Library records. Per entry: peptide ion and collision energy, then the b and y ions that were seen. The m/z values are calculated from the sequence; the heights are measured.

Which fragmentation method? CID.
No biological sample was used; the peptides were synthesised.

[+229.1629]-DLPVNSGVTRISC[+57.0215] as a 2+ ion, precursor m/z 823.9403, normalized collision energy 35
266.08(10) y2
345.20(589) b1
458.28(350) b2
535.27(20) y4
555.33(40) b3
634.86(250) b10++
636.31(60) y5
651.85(20) y12++
654.40(130) b4
691.40(90) b11++
735.38(360) y6
768.45(120) b5
792.40(130) y7
855.48(60) b6
879.44(110) y8
912.50(80) b7
993.48(150) y9
1011.57(130) b8
1092.55(50) y10
1112.61(40) b9
1189.60(999) y11
1302.68(420) y12

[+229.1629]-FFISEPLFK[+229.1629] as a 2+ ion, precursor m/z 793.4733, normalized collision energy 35
376.28(160) y1
377.24(240) b1
523.34(180) y2
524.31(420) b2
636.43(60) y3
637.39(350) b3
724.42(180) b4
733.48(999) y4
853.47(589) b5
862.52(110) y5
949.56(490) y6
950.52(210) b6
1062.64(220) y7
1063.60(190) b7
1209.71(240) y8
1210.67(190) b8

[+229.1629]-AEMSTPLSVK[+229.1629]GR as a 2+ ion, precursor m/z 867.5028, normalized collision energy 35
301.21(100) b1
430.25(559) b2
493.32(50) y7++
543.85(30) y8++
561.29(290) b3
587.36(70) y9++
589.40(110) y3
648.32(350) b4
652.88(310) y10++
688.47(130) y4
717.40(80) y11++
749.37(509) b5
751.94(190) b10++
775.50(180) y5
780.45(240) b11++
846.42(669) b6
888.58(90) y6
959.51(110) b7
985.64(999) y7
1046.54(60) b8
1086.68(290) y8
1145.61(50) b9
1173.72(390) y9
1304.76(460) y10
1433.80(310) y11
1502.87(60) b10
1559.89(180) b11

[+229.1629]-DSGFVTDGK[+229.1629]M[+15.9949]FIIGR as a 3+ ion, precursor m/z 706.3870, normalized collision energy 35
232.14(20) y2
345.22(91) y3
432.23(30) b2
458.31(30) y4
489.25(20) b3
555.34(20) y7++
583.85(676) y8++
605.38(71) y5
636.32(81) b4
641.36(50) y9++
683.37(121) b9++
691.89(61) y10++
735.39(91) b5
741.42(30) y11++
752.41(10) y6
756.89(40) b10++
814.96(20) y12++
830.43(81) b11++
836.44(40) b6
843.47(30) y13++
886.98(232) y14++
943.51(91) b13++
951.46(999) b7
972.02(121) b14++
1166.69(10) y8